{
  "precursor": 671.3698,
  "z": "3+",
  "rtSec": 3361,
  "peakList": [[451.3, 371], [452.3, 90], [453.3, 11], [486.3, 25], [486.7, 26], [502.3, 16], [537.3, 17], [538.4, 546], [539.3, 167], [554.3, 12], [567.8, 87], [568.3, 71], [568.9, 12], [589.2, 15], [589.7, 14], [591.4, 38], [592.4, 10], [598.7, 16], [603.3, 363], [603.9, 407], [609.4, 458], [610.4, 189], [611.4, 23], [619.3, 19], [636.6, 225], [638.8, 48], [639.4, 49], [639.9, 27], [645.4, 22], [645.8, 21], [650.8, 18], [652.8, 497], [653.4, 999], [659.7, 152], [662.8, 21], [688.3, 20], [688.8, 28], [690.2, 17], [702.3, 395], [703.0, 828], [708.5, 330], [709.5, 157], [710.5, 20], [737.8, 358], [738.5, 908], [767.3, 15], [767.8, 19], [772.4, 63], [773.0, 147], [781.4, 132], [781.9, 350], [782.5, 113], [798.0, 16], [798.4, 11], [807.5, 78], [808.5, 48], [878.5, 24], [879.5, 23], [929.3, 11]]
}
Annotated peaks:
ion	m/z
y1	451.3
y2	538.4
y3	609.4
y4	708.5
y5	807.5
y6	878.5
b6^2	486.3
b7^2	567.8
b8^2	603.3
b9^2	652.8
b10^2	702.3
b11^2	737.8
b12^2	781.9
y3-H2O	591.4
b12-H2O^2	772.4
y1 isotope	452.3
y2 isotope	539.3
y3-H2O isotope	592.4
y3 isotope	610.4
y4 isotope	709.5
y5 isotope	808.5
Putative peptide: [+304.2071]-VEHDGEYAVVASK[+304.2071]
Confidence: confident, 99%
Elemental formula: C77[13C]14H144N18[15N]4O28 | Precursor error: +0.2 ppm | Share of listed intensity explained: 51% | From protein: AclJ (KY5_0451, A0A291Q168) | Organism: Streptomyces formicae | Residues the ladder does not order: V1-E6

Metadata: Taxonomy: Streptomyces formicae. Sample details: material: whole-cell biomass; medium: SFM agar; time: 5 days growth. The proteins were cleaved with trypsin. Spectra were recorded on Orbitrap Eclipse using CID fragmentation. Fragments were measured at unit resolution, so match them within 0.5 m/z.